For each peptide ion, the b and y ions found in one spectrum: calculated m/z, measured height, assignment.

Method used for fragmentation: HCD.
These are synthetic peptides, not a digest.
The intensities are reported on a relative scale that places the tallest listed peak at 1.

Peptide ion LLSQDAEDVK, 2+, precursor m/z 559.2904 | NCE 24
147.113|0.087 "y1"
227.175|0.593 "b2"
246.181|0.127 "y2"
314.207|0.084 "b3"
361.208|0.035 "y3"
402.690|0.013 "y7++"
442.266|0.015 "b4"
446.206|0.216 "y8++"
490.251|0.038 "y4"
502.748|0.135 "y9++"
557.293|0.038 "b5"
561.288|0.044 "y5"
676.315|0.154 "y6"
757.373|0.031 "b7"
804.373|0.085 "y7"
872.400|0.044 "b8"
891.405|1.000 "y8"
1004.490|0.092 "y9"

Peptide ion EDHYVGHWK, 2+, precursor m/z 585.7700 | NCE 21
147.113|0.123 "y1"
333.192|0.231 "y2"
382.136|0.208 "b3"
463.735|1.000 "y7++"
512.717|0.133 "b8++"
521.249|0.225 "y8++"
527.273|0.262 "y4"
545.199|0.147 "b4"
626.341|0.261 "y5"
644.267|0.056 "b5"
789.404|0.271 "y6"
838.348|0.158 "b7"
1024.427|0.126 "b8"

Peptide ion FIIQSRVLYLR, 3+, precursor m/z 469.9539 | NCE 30
175.119|0.033 "y1"
261.160|0.044 "b2"
288.203|0.004 "y2"
410.264|0.003 "y6++"
451.266|0.012 "y3"
453.780|0.038 "y7++"
517.809|0.139 "y8++"
564.350|0.012 "y4"
574.351|1.000 "y9++"
630.893|0.188 "y10++"
663.419|0.012 "y5"

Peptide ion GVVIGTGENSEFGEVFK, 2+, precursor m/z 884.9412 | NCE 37
147.113|0.195 "y1"
157.097|0.599 "b2"
256.166|1.000 "b3"
294.181|0.468 "y2"
369.250|0.011 "b4"
393.250|0.213 "y3"
522.292|0.092 "y4"
579.314|0.389 "y5"
726.382|0.380 "y6"
855.425|0.126 "y7"
856.430|0.021 "y16++"
942.457|0.166 "y8"
1056.500|0.142 "y9"
1185.542|0.045 "y10"
1242.564|0.127 "y11"
1343.611|0.056 "y12"
1400.633|0.212 "y13"
1513.717|0.043 "y14"

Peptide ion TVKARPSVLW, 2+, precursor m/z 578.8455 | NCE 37
201.123|0.140 "b2"
205.097|0.719 "y1"
318.181|0.166 "y2"
370.724|0.067 "b7++"
420.259|0.086 "b8++"
476.801|0.036 "b9++"
478.787|0.078 "y8++"
556.357|0.090 "b5"
740.441|0.062 "b7"
757.436|0.074 "y6"
828.473|0.812 "y7"
839.510|0.407 "b8"
952.594|0.300 "b9"
956.568|1.000 "y8"